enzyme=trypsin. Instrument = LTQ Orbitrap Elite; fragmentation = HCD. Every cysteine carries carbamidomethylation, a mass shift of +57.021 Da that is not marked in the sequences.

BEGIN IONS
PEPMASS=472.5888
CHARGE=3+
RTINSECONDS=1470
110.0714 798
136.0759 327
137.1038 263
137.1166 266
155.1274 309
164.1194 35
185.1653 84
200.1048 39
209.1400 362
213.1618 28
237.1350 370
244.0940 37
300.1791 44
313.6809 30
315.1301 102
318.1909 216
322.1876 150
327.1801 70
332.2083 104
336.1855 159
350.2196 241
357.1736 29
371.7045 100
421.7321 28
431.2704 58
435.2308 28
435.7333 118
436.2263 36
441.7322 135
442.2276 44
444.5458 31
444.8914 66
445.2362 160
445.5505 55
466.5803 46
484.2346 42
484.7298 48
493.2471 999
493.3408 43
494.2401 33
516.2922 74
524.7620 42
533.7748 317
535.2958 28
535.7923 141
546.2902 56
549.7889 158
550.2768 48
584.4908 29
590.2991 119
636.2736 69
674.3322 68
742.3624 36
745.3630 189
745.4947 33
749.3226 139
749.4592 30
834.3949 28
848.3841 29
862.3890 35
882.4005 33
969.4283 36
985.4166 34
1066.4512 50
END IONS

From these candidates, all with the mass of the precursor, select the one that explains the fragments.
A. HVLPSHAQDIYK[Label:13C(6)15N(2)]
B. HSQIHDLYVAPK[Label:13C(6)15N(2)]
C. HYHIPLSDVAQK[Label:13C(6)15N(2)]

Result: A, HVLPSHAQDIYK[Label:13C(6)15N(2)]. Matched b and y ions: 12 for A, 1 for B and 1 for C.

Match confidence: confident
Peak annotations: 110.07 = Imm-H; 136.08 = Imm-Y; 137.12 = y1-H2O; 155.13 = y1; 185.17 = int(VL-CO); 200.10 = int(AQ); 209.14 = a2; 213.16 = int(VL); 237.14 = b2; 244.09 = int(QD); 300.18 = y2-H2O; 315.13 = int(AQD); 318.19 = y2; 327.18 = b6-H2O(2+); 332.21 = b3-H2O; 336.19 = b6(2+); 350.22 = b3; 357.17 = int(QDI); 371.70 = b7(2+); 431.27 = y3; 435.23 = int(LPSH); 435.73 = b8(2+); 441.73 = y7(2+); 442.23 = y7(2+)+i; 484.73 = b9-NH3(2+); 493.25 = b9(2+); 516.29 = b5-H2O; 533.77 = y9(2+); 549.79 = b10(2+); 636.27 = int(PSHAQD)